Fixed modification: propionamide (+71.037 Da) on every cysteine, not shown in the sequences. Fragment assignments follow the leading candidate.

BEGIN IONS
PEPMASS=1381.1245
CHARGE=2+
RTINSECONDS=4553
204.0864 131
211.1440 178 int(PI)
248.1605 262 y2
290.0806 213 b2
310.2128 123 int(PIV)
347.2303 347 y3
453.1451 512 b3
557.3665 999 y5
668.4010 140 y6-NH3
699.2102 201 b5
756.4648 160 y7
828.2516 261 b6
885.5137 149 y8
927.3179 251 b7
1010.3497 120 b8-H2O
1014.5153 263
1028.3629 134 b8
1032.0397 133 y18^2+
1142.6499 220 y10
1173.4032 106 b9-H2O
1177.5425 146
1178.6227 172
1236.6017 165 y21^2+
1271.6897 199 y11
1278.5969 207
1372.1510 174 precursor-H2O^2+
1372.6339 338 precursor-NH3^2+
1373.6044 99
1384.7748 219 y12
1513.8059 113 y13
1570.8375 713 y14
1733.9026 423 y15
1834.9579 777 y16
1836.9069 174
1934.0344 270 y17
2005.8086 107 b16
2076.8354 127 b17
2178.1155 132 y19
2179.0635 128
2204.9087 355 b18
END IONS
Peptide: CDYMDEVTYGELEKEEAQPIVTK
Confidence in the match: 0.90
PTMs: only the fixed ones; Molecular formula: C119H185N27O44S2; Error: -6.0 ppm; Share of listed intensity explained: 87%; Cleavages seen: 18 of 22; Protein match: Heterogeneous nuclear ribonucleoprotein U-like protein 2 (HNRNPUL2, Q1KMD3); Location: 602-624; Observed mass: 2760.234 Da; Order taken from the database: C1-D2, K14-E15, P19-I20, T22-K23

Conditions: Biological source: Homo sapiens. The sample: material: anti-Flag immunoprecipitate from whole-cell lysate; extract: Flag affinity pull-down, SDS-PAGE gel bands. The proteins were cleaved with trypsin. Instrument: Q Exactive HF; fragmentation: HCD.